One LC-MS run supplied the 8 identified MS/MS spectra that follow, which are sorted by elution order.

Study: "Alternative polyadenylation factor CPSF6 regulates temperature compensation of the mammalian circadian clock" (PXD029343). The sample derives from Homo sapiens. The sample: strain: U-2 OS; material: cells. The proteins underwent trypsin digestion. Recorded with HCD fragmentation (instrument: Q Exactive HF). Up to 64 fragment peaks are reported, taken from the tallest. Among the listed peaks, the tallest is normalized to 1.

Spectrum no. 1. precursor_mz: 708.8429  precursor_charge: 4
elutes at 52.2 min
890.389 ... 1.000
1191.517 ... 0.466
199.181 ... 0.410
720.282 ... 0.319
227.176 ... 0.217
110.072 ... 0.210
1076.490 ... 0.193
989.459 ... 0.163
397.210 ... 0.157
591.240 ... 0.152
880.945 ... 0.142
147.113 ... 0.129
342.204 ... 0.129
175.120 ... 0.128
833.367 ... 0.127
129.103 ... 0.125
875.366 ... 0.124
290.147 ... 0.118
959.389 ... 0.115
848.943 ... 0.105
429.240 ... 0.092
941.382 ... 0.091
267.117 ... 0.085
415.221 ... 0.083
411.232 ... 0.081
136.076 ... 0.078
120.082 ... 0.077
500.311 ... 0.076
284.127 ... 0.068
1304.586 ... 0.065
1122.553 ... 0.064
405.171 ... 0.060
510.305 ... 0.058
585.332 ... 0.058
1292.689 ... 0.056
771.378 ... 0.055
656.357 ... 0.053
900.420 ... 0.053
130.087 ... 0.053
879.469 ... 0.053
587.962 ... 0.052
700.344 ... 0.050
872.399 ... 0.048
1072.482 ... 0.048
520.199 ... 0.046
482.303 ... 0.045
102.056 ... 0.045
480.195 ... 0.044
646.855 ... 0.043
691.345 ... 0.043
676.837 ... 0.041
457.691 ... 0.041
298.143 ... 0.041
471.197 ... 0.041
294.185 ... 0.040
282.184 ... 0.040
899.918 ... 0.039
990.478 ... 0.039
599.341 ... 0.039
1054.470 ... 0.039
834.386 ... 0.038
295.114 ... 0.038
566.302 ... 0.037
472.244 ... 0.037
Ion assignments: 110.072 H immonium | 120.082 F immonium | 129.103 y1-H2O | 130.087 y1-NH3 | 136.076 Y immonium | 147.113 y1 | 397.210 y7^2 | 471.197 b9-H2O^2 | 480.195 b9^2 | 599.341 y5 | 646.855 y12^2 | 656.357 y6 | 848.943 y16-CH4SO^2 | 880.945 y16^2 | 941.382 b9-H2O | 959.389 b9 | 1054.470 b10-H2O | 1072.482 b10 | 1292.689 y12
Likeliest peptide: LGDHGYDNSLPSM[Oxidation]HPFLAAHGPAFHK
Assignment confidence: high
Bond coverage: 7 of 25 | Protein match: Bis(5'-adenosyl)-triphosphatase ENPP4 (ENPP4, Q9Y6X5) | Location: 333-358 | Order not shown by the fragments: L1-S9, P11-H14, P15-A19, P22-H25
Likely also present: ILDSVGIEADDDR, 2+, precursor 709.35. Ions: 175.120 y1 | 227.176 b2 | 290.147 y2 | 342.204 b3 | 429.240 b4 | 520.199 y4 | 585.332 b6 | 591.240 y5 | 720.282 y6 | 833.367 y7 | 890.389 y8 | 989.459 y9 | 1076.490 y10 | 1191.517 y11

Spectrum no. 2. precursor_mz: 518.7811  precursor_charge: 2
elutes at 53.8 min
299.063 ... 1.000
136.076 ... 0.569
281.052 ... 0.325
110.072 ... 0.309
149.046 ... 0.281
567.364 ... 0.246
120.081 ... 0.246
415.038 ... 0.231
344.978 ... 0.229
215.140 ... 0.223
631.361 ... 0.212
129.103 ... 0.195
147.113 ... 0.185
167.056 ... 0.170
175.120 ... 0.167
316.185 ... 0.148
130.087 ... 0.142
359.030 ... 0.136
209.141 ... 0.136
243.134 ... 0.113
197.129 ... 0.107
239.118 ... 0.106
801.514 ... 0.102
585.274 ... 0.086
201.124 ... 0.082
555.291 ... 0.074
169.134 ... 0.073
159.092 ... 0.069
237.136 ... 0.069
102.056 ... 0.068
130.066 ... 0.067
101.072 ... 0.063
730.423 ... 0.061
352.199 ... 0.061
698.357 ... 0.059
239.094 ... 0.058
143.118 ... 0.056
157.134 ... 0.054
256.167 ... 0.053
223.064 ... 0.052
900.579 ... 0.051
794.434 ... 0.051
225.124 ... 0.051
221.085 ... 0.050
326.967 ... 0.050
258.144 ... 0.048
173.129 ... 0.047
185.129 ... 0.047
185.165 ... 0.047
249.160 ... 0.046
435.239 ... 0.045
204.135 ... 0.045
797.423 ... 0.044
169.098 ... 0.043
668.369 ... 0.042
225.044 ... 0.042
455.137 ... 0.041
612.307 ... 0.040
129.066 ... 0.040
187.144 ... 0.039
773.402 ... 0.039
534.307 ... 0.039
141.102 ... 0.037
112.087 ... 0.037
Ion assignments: 102.056 a1 | 112.087 R-NH3 immonium | 136.076 Y immonium | 175.120 y1 | 215.140 a2 | 225.124 b2-H2O | 243.134 b2 | 316.185 y5^2 | 435.239 y3 | 534.307 y4 | 567.364 y5-CH4SO | 631.361 y5 | 730.423 y6-CH4SO | 794.434 y6
Likeliest peptide: ELYPVLM[Oxidation]R
Assignment confidence: very high
Bond coverage: 5 of 7 | Protein match: RNA polymerase II-associated protein 1 (RPAP1, Q9BWH6) | Location: 693-700 | Order not shown by the fragments: E1-L2, L6-M7

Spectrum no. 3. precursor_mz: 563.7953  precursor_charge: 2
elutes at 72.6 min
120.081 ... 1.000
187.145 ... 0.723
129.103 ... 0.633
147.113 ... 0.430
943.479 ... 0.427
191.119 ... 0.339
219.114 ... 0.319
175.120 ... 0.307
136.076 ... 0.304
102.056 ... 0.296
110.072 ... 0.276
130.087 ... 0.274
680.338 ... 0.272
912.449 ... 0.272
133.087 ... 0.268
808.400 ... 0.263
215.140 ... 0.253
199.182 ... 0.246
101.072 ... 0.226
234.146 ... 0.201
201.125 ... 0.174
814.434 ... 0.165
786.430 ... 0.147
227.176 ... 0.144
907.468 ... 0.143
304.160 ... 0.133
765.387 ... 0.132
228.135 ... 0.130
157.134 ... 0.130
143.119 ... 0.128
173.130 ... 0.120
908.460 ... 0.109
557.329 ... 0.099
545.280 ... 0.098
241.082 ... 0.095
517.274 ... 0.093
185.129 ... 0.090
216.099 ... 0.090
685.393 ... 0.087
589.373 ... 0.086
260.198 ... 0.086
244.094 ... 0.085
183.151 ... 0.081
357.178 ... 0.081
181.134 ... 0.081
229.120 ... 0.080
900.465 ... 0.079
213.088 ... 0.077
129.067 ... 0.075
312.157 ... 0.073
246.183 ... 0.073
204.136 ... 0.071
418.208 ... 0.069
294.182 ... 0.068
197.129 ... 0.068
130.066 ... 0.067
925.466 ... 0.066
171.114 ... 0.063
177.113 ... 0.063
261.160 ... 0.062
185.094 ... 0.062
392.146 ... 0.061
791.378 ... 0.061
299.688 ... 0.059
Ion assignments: 101.072 Q immonium | 102.056 E immonium | 120.081 F immonium | 129.103 y1-H2O | 130.087 y1-NH3 | 147.113 y1 | 187.145 a2 | 197.129 b2-H2O | 215.140 b2 | 261.160 y4^2 | 294.182 y2 | 357.178 int(EVQ) | 392.146 int(FDE) | 765.387 y6 | 912.449 y7
Likeliest peptide: TLFDEVQFK
Assignment confidence: very high
Bond coverage: 5 of 8 | Protein match: Nesprin-1 (SYNE1, Q8NF91) | Location: 7602-7610 | Order not shown by the fragments: T1-L2, D4-E5, V6-Q7

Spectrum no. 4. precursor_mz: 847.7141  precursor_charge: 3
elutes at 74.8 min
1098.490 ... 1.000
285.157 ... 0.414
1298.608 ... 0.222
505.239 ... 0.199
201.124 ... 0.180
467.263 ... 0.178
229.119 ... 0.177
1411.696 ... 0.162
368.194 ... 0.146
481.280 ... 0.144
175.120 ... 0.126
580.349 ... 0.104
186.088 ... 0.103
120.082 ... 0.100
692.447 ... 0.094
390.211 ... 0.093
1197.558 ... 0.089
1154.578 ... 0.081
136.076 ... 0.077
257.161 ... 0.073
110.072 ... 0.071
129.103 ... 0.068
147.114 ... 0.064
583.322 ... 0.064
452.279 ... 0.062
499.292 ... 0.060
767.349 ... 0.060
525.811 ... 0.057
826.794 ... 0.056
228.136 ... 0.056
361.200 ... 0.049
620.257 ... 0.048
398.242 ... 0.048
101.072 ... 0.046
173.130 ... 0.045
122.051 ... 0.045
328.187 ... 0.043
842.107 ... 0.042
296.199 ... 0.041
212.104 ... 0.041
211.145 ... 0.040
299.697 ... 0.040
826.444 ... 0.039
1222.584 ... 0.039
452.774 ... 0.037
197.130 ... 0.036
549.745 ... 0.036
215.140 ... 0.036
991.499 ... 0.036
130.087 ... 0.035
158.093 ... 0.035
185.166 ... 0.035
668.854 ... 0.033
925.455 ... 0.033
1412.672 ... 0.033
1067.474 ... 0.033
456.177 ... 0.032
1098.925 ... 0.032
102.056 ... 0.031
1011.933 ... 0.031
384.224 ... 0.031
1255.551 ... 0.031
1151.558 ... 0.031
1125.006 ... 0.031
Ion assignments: 101.072 Q immonium | 102.056 E immonium | 110.072 H immonium | 120.082 F immonium | 129.103 y1-H2O | 130.087 y1-NH3 | 136.076 Y immonium | 147.114 y1 | 201.124 a2 | 229.119 b2 | 328.187 b3 | 1067.474 b17^2 | 1222.584 b10
Likeliest peptide: DLVQLTHYHDPEM[Oxidation]DFFENM[Oxidation]K
Assignment confidence: high
Bond coverage: 5 of 19 | Protein match: Small subunit processome component 20 homolog (UTP20, O75691) | Location: 1560-1579 | Order not shown by the fragments: D1-L2, Q4-D10, P11-E17, N18-M19

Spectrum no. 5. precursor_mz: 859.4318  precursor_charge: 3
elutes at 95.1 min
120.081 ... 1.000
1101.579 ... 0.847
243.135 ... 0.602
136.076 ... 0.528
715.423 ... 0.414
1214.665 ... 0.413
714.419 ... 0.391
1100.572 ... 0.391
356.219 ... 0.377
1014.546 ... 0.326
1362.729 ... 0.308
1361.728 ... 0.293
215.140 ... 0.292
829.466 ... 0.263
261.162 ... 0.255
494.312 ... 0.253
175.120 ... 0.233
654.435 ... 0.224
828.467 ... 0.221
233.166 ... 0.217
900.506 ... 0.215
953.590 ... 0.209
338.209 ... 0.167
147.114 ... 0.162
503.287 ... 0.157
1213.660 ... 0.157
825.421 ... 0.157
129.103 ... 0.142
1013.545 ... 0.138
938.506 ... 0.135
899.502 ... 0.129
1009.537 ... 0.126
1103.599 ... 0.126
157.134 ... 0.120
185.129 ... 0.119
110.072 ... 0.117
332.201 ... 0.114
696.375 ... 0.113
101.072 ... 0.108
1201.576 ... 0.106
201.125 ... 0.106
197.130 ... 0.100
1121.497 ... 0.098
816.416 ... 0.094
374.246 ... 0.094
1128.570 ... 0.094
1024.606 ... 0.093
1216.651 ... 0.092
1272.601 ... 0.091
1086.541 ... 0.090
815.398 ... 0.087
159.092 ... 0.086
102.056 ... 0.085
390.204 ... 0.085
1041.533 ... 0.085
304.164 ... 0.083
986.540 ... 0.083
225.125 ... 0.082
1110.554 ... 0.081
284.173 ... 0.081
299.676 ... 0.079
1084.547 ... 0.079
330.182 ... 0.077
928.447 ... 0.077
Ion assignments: 101.072 Q immonium | 102.056 E immonium | 110.072 H immonium | 120.081 F immonium | 129.103 y1-H2O | 136.076 Y immonium | 147.114 y1 | 284.173 y2 | 330.182 b3-H2O | 494.312 y4 | 696.375 y6 | 816.416 y14-NH3^2 | 825.421 y7 | 928.447 b8 | 938.506 y8 | 1009.537 y9 | 1041.533 b9 | 1110.554 b10-H2O | 1128.570 b10
Likeliest peptide: FSLLSQHDISFYEALESDPLHK
Assignment confidence: high
Bond coverage: 10 of 21 | Protein match: 2',5'-phosphodiesterase 12 (PDE12, Q6L8Q7) | Location: 391-412 | Order not shown by the fragments: F1-D8, F11-E13, S17-D18, P19-L20
Likely also present: ELLFLSNANPSLLER, 2+, precursor 858.48. Ions: 175.120 y1 | 243.135 b2 | 304.164 y2 | 356.219 b3 | 503.287 b4 | 714.419 y6 | 828.467 y7 | 899.502 y8 | 1013.545 y9 | 1100.572 y10 | 1213.660 y11

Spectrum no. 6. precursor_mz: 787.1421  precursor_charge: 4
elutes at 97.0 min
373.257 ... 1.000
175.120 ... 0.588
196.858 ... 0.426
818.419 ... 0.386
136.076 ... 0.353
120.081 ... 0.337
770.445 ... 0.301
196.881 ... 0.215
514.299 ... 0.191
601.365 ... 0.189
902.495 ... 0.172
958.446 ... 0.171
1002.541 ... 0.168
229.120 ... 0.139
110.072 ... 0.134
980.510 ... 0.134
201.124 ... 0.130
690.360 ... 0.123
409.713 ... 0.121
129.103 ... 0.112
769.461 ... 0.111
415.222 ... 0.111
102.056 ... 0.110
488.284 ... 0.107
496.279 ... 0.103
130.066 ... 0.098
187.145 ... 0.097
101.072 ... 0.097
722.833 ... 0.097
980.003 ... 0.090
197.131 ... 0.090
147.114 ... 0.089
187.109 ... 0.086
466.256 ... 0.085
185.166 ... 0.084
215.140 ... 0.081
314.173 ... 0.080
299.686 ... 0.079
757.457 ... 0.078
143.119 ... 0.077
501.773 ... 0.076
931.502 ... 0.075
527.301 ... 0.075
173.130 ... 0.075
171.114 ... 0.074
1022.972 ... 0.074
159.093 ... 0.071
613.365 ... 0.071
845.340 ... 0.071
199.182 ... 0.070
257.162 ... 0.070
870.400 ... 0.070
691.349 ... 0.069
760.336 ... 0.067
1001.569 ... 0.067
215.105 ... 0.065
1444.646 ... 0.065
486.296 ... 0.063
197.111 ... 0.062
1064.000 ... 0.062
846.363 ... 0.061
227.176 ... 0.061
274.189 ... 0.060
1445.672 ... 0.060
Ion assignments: 101.072 Q immonium | 102.056 E immonium | 110.072 H immonium | 136.076 Y immonium | 175.120 y1 | 314.173 int(LEA) | 409.713 b7^2 | 466.256 b8^2 | 501.773 b9^2 | 527.301 b5 | 690.360 b6 | 722.833 y12^2 | 818.419 b7 | 870.400 y7 | 931.502 b8 | 958.446 y16^2 | 1002.541 b9 | 1022.972 y17^2 | 1064.000 y18-NH3^2 | 1444.646 y12
Likeliest peptide: RLEAGYQIAVETEQIGQEM[Oxidation]LENLSHDR
Assignment confidence: high
Bond coverage: 10 of 26 | Protein match: Vesicle transport through interaction with t-SNAREs homolog 1A (VTI1A, Q96AJ9) | Location: 131-157 | Order not shown by the fragments: R1-G5, T12-I15, G16-L20, E21-D26

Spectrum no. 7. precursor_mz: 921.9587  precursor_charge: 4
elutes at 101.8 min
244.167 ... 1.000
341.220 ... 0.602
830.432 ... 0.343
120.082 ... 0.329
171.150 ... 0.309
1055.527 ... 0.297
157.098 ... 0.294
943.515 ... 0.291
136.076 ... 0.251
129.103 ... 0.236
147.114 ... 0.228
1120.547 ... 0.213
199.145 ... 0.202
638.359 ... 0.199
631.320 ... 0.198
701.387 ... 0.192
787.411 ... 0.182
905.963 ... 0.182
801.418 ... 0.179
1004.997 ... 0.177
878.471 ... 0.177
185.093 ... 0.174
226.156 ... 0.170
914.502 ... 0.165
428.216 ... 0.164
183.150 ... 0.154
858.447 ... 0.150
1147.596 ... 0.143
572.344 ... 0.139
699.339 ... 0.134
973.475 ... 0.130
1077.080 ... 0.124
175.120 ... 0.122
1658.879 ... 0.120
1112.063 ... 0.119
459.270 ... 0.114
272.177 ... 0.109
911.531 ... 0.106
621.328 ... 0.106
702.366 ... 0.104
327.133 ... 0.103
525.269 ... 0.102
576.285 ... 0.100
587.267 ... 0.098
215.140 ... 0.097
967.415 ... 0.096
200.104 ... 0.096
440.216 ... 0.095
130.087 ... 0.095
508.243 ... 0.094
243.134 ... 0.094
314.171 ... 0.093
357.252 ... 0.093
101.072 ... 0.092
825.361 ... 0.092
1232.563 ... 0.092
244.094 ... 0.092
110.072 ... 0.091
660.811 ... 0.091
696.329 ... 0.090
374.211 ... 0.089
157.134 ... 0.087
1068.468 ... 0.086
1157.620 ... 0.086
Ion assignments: 101.072 Q immonium | 110.072 H immonium | 129.103 y1-H2O | 130.087 y1-NH3 | 136.076 Y immonium | 147.114 y1 | 171.150 a2 | 199.145 b2 | 200.104 int(GAA) | 215.140 int(LT) | 226.156 y2-H2O | 243.134 int(EL) | 244.094 int(QD) | 244.167 y2 | 314.171 b3 | 327.133 int(DNP) | 357.252 y3 | 374.211 int(PIY) | 428.216 b4 | 440.216 int(DNPI) | 508.243 b5-NH3 | 525.269 b5 | 572.344 y5 | 621.328 b6-NH3 | 638.359 b6 | 701.387 y6 | 801.418 b7 | 830.432 y7 | 905.963 p-CH4SO^4 | 914.502 b8 | 943.515 y8 | 1004.997 y18^2 | 1055.527 y19^2 | 1112.063 y20^2 | 1147.596 y21^2 | 1157.620 y10
Likeliest peptide: VVDNPIYLSDM[Oxidation]GAALTGAESHELQDVLEETNIPK
Assignment confidence: very high
Bond coverage: 19 of 33 | Protein match: Lon protease homolog, mitochondrial (LONP1, P36776) | Location: 324-357 | Order not shown by the fragments: S9-A13, G17-Q24, D25-V26, T30-N31

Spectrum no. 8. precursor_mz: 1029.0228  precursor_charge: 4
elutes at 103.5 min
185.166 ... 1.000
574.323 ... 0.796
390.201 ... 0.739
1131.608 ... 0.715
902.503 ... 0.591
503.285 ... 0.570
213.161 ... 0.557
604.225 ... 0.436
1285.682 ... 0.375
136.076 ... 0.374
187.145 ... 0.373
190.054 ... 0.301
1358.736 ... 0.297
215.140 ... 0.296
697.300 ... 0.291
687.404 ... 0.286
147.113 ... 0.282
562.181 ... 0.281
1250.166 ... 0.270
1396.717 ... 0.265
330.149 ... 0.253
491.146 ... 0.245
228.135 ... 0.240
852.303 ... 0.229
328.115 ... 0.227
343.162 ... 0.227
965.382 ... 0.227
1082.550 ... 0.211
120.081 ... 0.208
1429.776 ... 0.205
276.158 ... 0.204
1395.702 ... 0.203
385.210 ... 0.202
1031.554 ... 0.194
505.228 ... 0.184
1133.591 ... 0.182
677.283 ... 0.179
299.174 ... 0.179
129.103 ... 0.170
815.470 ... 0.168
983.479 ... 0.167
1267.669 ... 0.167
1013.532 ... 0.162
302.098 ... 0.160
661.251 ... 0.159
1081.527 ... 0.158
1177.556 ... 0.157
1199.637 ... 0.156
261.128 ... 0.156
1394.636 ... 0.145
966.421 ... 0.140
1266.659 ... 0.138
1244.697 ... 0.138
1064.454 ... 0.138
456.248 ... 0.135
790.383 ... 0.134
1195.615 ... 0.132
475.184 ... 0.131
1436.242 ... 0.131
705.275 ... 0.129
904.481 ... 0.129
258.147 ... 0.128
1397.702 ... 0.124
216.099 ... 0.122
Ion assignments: 120.081 F immonium | 129.103 y1-H2O | 136.076 Y immonium | 147.113 y1 | 185.166 a2 | 187.145 int(LT-CO) | 213.161 b2 | 215.140 int(LT) | 216.099 int(QS) | 228.135 int(LN) | 258.147 y2-H2O | 261.128 int(M[Oxidation]L) | 276.158 y2 | 299.174 int(LAN) | 328.115 int(PDD) | 343.162 int(IND) | 390.201 y3 | 456.248 int(INDL) | 475.184 int(PDDF) | 503.285 y4 | 574.323 y5 | 604.225 int(PDDFE) | 687.404 y6 | 705.275 int(PDDFET) | 815.470 y7 | 902.503 y8 | 1013.532 y9-NH3 | 1131.608 y10 | 1177.556 b10 | 1244.697 y11 | 1358.736 y12 | 1429.776 y13
Likeliest peptide: IVPDDFETM[Oxidation]LNSNINDLLM[Oxidation]VTYLANLTQSQIALNEK
Assignment confidence: high
Bond coverage: 14 of 35 | Protein match: Eukaryotic translation initiation factor 3 subunit F (EIF3F, O00303) | Location: 318-353 | Order not shown by the fragments: I1-V2, P3-L10, N11-L23, T27-Q28